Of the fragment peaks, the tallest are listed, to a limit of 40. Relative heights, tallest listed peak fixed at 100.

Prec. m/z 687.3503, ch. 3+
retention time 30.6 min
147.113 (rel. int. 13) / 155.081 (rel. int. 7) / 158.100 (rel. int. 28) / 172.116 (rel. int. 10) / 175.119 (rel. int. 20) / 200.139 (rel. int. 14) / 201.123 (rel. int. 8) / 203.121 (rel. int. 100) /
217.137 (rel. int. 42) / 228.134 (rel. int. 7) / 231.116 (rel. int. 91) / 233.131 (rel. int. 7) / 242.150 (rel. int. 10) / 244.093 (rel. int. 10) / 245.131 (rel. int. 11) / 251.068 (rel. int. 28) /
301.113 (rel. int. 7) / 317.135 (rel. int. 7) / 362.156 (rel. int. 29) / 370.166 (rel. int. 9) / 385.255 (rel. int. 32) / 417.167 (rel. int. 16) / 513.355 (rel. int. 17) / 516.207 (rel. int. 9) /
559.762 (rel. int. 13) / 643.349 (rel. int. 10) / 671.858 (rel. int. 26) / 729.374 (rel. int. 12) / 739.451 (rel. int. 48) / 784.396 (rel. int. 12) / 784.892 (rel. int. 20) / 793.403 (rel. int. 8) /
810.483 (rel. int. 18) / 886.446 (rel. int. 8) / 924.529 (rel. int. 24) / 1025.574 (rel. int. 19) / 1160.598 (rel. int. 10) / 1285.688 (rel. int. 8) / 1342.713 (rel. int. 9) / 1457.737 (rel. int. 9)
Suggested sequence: unassigned

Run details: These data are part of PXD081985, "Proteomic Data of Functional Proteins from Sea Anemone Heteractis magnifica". Proteins of the sea anemone Heteractis magnifica tentacle and column were profiled by integrating transcriptome and shotgun proteomics to catalogue venom and functional protein families. This deposit holds tissue proteome runs; the tissues were compared descriptively. Conditions of this sample: organism: Heteractis magnifica; material: tentacle tissue. Enzymatic digestion was performed using trypsin. Instrument: Q Exactive, HCD.